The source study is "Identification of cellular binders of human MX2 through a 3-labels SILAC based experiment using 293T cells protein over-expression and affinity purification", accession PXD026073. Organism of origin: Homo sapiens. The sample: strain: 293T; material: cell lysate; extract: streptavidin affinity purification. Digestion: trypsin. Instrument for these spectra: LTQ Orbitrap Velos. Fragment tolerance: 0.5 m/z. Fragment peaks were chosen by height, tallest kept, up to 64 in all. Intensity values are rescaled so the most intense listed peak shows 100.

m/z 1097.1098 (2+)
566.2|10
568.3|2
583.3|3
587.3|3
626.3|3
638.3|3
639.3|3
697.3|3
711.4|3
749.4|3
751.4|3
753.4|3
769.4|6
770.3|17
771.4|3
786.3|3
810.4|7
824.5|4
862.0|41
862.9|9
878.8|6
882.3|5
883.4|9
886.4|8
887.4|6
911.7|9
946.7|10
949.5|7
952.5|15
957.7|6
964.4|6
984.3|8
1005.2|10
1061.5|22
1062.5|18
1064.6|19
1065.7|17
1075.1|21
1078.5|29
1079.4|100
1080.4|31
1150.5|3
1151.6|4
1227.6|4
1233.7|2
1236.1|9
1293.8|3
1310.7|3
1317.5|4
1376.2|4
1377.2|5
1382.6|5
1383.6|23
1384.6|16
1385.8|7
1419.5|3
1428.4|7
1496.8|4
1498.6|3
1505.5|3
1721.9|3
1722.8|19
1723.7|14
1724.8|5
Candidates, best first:
  IEEVPELPLVVEDK(+4.03)VEGYK(+4.03) - 55%
Precursor neutral mass: 2192.205 Da
Peak assignments: {"587.3": "y(10) 2+", "1383.6": "y(12)", "1496.8": "y(13)", "1722.8": "y(15)", "862.0": "y(15) 2+", "911.7": "y(16) 2+", "568.3": "b(5)", "697.3": "b(6)", "810.4": "b(7)", "1384.6": "y(12) M+1", "1723.7": "y(15) M+1"}